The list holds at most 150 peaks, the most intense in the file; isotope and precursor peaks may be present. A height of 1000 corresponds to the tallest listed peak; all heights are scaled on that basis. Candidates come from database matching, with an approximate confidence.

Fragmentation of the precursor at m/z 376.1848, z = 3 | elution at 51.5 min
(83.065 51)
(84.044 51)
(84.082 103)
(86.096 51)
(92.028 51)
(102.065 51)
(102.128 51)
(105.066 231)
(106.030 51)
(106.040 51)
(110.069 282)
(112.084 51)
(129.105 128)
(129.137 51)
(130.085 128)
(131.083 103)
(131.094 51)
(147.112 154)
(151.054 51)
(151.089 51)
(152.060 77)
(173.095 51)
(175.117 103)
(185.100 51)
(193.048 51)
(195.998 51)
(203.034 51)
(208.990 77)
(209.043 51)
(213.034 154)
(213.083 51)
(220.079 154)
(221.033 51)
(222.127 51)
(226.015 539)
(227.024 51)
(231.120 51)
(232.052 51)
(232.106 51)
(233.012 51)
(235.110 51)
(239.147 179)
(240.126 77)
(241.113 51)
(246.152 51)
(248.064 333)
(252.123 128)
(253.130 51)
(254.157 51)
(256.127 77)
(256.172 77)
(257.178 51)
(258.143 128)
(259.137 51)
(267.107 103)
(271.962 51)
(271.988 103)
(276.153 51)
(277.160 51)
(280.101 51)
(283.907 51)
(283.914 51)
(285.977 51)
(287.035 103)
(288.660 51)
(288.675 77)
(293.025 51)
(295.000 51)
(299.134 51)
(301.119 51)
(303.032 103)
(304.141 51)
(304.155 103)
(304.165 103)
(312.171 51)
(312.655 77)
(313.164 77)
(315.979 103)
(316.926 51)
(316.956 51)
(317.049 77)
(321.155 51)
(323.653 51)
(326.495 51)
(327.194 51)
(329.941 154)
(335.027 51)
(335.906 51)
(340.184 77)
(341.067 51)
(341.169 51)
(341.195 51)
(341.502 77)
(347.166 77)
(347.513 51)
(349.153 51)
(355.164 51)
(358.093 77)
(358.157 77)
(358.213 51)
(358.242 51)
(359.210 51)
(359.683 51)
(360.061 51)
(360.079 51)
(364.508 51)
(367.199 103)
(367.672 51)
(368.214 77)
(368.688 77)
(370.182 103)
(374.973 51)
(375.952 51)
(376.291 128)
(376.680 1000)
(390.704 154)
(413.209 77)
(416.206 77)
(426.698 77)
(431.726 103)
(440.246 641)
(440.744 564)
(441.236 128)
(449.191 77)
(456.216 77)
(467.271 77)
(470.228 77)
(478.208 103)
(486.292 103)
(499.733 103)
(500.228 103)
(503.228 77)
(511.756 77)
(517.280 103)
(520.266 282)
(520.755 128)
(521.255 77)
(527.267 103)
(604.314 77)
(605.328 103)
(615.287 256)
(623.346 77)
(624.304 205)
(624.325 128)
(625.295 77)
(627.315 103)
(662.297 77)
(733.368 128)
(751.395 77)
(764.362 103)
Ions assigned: 147.11: y1+ +K, 276.15: y2+ +E, 413.21: y3+ +H, 470.23: y4+ +G, 527.27: y5+ +G, 624.30: y6+ +P, 312.66: y6++, 390.70: y7++ +R, 440.25: y8++ +V, 520.27: y9++ +C(cam), 347.17: y9+++, 248.06: b2+ +SC(cam), 503.23: b4+ +VR, 252.12: b4++, 130.09: y1-NH3+, 258.14: y2-H2O+, 304.16: y6-NH3++, 431.73: y8-NH3++, 511.76: y9-NH3++, 349.15: b7-NH3++, 220.08: a2+, 370.18: precursor-H2O+++, 416.21: internal C(cam)VR, 84.04: immonium E-H2O, 84.08: immonium K-NH3, 110.07: immonium H, 112.08: immonium R-NH3, 440.74: y8++ isotope
Possible sequences:
  SC(cam)VRPGGHEK (high)
Theoretical neutral mass: 1125.5349 Da
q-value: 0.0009
Observed mass: 1125.533 Da

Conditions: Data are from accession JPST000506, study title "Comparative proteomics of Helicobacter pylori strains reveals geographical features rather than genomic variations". Experimental condition: organism: Helicobacter pylori. Peptides were generated by digestion with trypsin.